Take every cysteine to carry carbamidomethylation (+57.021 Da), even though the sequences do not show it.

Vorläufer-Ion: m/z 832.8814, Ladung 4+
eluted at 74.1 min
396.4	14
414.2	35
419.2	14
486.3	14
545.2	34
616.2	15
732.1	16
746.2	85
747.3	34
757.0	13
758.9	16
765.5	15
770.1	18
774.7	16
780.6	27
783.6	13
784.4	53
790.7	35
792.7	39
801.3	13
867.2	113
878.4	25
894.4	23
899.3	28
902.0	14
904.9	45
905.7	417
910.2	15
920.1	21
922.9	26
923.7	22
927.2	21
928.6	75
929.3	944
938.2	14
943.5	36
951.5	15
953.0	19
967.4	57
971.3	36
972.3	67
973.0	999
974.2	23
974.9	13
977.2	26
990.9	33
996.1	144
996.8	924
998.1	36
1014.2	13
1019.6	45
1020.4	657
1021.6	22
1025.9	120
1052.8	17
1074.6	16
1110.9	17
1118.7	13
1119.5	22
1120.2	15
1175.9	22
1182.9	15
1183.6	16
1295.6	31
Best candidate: GDVAAMADFTIEDSSAKEPSAKSGEEKSAPSSE
Reliability: 99%
Mass error: +0.9 ppm
Matched intensity: 35%
Bond coverage: 8 of 32
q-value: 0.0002
Protein's organism: Schizosaccharomyces pombe
Neutral mass: 3327.496 Da
Stretches of unproven order: G1-A4, A7-D8, T10-D13, S14-E18, P19-S23, G24-E33
Annotation:
* 1020.4 = y10
* 996.8 = y20^2
* 867.2 = y25^3
* 996.1 = y29^3
* 414.2 = b5
* 545.2 = b6
* 878.4 = b9
* 920.1 = b18^2
* 746.2 = y15^2 or y22^3

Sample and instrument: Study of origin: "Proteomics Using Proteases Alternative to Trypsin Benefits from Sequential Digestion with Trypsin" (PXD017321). Derived from Schizosaccharomyces pombe OY26. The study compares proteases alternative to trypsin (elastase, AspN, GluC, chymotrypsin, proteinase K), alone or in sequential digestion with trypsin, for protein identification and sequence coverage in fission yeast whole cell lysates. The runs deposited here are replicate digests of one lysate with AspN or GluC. Digestion protease: Glu-C. Note that the data were acquired on LTQ Orbitrap Elite with CID fragmentation. Fragment masses are of low resolution, good to about 0.5 m/z.